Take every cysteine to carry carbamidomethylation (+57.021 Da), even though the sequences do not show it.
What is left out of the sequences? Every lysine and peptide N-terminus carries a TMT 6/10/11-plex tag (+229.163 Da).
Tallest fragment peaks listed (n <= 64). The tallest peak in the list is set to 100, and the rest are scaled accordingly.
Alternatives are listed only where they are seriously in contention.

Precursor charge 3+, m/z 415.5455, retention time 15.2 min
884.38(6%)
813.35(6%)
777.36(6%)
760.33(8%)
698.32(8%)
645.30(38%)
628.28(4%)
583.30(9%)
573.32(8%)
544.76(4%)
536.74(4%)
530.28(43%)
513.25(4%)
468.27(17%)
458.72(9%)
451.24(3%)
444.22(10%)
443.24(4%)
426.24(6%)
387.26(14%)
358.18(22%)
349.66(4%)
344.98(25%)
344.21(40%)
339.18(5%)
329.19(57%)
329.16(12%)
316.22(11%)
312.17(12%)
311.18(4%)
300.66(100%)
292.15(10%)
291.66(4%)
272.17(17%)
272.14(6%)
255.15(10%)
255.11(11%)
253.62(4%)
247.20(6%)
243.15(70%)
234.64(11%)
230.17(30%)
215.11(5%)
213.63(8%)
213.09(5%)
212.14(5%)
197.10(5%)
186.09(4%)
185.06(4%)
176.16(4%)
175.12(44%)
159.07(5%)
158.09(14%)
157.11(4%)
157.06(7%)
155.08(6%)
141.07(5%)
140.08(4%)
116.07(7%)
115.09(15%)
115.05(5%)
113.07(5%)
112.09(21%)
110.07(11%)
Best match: NADDDRGPR, 99%
Modified residues: only the fixed ones
Chemical formula: C46[13C]4H82N17[15N]O19
Theoretical neutral mass: 1243.6108 Da
Intensity explained: 77%
Bond coverage: 7 of 8
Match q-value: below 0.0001
Species: Mus musculus
Residues the ladder does not order: A2-D3
Explained peaks: 300.66 y5++ | 243.15 y4++ | 329.19 y3 | 175.12 y1 | 530.28 b3 | 344.21 b1 | 645.30 b4 | 230.17 intact tag | 358.18 y6++ | 112.09 imm R-NH3 | 468.27 y4-NH3 | 272.17 y2 | 387.26 a2 | 158.09 y1-NH3 | 312.17 y3-NH3 | 329.16 internal-DRG | 316.22 a1 | 234.64 y4-NH3++ | 255.15 y2-NH3 | 292.15 y5-NH3++ | 458.72 b6++ | 583.30 y5-NH3 | 760.33 b5 | 698.32 y6-NH3 | 272.14 internal-DR | 884.38 y8-NH3 | 813.35 y7-NH3 | 155.08 internal-GP | 311.18 y3-H2O | 157.11 y1-H2O | 628.28 b4-NH3 | 291.66 y5-H2O++ | 349.66 y6-NH3++ | 513.25 b3-NH3

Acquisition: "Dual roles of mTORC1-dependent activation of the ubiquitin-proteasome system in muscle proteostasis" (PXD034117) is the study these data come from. The sample is from Mus musculus. Sample conditions: material: skeletal muscle. Cleavage enzyme: trypsin. The experiment used Q Exactive HF as its mass spectrometer.